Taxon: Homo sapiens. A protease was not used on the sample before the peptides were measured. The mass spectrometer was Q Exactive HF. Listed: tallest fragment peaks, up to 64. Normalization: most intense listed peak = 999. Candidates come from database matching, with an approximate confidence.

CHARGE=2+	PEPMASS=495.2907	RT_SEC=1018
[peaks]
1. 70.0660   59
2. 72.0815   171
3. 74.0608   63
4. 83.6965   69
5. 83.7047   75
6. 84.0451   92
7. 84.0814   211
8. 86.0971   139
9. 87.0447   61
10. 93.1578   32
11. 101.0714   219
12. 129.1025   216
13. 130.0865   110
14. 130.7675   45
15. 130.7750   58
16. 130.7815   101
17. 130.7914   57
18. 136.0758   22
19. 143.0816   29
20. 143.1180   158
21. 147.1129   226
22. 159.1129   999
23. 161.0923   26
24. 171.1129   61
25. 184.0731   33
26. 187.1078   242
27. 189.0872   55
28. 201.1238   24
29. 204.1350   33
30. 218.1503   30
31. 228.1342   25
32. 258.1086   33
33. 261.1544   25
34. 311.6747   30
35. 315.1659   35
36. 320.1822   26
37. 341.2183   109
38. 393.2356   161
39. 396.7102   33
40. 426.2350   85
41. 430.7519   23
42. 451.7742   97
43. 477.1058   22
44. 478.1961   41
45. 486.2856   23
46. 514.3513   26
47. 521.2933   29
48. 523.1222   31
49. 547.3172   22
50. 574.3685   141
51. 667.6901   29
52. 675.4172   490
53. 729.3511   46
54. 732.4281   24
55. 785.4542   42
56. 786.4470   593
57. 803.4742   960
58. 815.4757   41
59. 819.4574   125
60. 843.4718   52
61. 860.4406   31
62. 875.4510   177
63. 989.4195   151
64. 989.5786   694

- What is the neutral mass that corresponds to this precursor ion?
  988.567 Da, found by subtracting 1.00728 from the m/z and multiplying the difference by 2.

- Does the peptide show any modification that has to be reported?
  Nope.

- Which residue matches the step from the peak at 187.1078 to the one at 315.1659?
  The match is glutamine (Q): gap 128.0581, residue mass 128.0586.

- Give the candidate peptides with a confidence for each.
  {"SVQTSRLAK": "almost certain, 99%"}

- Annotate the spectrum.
  72.0815 -> immonium V; 74.0608 -> immonium T; 84.0451 -> immonium Q-NH3; 84.0814 -> immonium K-NH3; 86.0971 -> immonium L/I; 101.0714 -> immonium Q; 129.1025 -> y1-H2O; 130.0865 -> y1-NH3; 147.1129 -> y1; 159.1129 -> a2; 161.0923 -> int TS-CO; 187.1078 -> b2; 189.0872 -> int TS; 201.1238 -> y2-NH3; 218.1503 -> y2; 228.1342 -> int VQ; 315.1659 -> b3; 393.2356 -> y7-H2O^2; 451.7742 -> y8^2; 486.2856 -> prec-H2O^2; 574.3685 -> y5; 675.4172 -> y6; 786.4470 -> y7-NH3; 803.4742 -> y7; 815.4757 -> a8; 843.4718 -> b8; 989.5786 -> prec